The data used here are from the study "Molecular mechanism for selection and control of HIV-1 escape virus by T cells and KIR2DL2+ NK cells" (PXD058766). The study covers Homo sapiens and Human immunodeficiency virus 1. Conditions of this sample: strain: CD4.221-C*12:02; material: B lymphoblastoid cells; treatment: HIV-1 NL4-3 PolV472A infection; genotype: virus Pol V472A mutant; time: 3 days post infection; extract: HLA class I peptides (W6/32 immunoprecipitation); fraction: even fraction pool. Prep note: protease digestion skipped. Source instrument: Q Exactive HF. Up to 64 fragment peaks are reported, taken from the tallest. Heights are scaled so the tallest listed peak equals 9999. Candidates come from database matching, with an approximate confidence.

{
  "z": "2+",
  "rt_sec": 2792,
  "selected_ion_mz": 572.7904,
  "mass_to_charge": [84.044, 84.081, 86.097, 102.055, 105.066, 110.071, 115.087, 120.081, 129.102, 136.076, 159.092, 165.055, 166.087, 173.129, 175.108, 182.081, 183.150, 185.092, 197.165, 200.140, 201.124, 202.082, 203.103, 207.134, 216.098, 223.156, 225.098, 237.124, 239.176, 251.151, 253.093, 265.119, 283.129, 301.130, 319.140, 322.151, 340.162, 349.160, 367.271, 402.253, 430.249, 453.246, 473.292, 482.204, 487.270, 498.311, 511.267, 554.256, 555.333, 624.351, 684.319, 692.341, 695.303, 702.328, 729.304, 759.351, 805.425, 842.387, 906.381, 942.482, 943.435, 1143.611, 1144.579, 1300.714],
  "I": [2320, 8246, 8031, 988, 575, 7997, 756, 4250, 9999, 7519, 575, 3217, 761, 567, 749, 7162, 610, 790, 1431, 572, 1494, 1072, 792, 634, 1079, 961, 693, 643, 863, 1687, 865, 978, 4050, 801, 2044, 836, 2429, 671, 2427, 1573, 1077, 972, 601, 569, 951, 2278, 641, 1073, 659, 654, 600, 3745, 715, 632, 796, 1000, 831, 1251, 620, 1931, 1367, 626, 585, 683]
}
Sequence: TTHLPLYHY
How sure: 0.99
Not ruled out: none in contention
Mass error: -4.4 ppm
Bond coverage: 6 of 8
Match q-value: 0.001
Protein: Dual specificity protein phosphatase 10 (DUSP10, Q9Y6W6)
Residues: 355-363
Species: Homo sapiens
Precursor neutral mass: 1143.566 Da
Stretches of unproven order: P5-L6
Fragment matches: 86.097 = immonium L/I; 110.071 = immonium H; 136.076 = immonium Y; 175.108 = a2; 182.081 = y1; 185.092 = b2-H2O; 203.103 = b2; 301.130 = y2-H2O; 319.140 = y2; 322.151 = b3-H2O; 340.162 = b3; 453.246 = b4; 482.204 = y3; 511.267 = int. PLYH; 692.341 = y5; 805.425 = y6; 942.482 = y7; 1144.579 = prec